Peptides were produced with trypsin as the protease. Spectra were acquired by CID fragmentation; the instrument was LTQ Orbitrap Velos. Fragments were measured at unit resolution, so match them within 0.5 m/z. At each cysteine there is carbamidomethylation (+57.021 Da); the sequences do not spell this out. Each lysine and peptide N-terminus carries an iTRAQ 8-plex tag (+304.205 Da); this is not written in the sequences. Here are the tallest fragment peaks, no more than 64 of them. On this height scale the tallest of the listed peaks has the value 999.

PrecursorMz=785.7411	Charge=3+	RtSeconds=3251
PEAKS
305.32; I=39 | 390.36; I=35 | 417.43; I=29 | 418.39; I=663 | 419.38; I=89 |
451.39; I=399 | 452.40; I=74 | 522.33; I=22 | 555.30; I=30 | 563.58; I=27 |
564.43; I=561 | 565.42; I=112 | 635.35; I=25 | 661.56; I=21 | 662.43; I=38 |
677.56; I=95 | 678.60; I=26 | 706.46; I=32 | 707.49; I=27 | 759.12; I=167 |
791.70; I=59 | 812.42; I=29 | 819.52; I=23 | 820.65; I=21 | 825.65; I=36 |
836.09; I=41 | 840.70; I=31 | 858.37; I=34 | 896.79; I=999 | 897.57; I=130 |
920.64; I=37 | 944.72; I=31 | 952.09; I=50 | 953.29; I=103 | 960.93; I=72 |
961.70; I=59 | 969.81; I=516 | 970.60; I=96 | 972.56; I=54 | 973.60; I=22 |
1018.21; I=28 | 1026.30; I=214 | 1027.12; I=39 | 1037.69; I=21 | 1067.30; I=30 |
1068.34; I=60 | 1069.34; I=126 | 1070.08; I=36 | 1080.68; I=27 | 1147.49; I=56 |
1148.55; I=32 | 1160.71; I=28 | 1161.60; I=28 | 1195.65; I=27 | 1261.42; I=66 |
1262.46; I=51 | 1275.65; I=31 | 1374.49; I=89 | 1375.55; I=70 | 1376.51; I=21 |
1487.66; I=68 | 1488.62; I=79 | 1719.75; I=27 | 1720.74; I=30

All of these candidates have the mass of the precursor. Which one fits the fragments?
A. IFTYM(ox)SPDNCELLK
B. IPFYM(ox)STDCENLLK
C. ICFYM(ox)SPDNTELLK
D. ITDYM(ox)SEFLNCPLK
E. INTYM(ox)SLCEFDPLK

(B)
The b and y ion matches total 10 for A, 14 for B, 5 for C, 10 for D and 6 for E.

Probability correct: 99%
Fragment annotation: 451.39 y1+, 564.43 y2+, 677.56 y3+, 791.70 y4+, 920.64 y5+, 1080.68 y6+, 1195.65 y7+, 969.81 y13++, 418.39 b1+, 662.43 b3+, 825.65 b4+, 972.56 b5+, 1160.71 b7+, 1275.65 b8+, 896.79 b12++, 953.29 b13++, 390.36 a1+, 419.38 b1+ M+1, 452.40 y1+ M+1, 565.42 y2+ M+1, 678.60 y3+ M+1, 973.60 b5+ M+1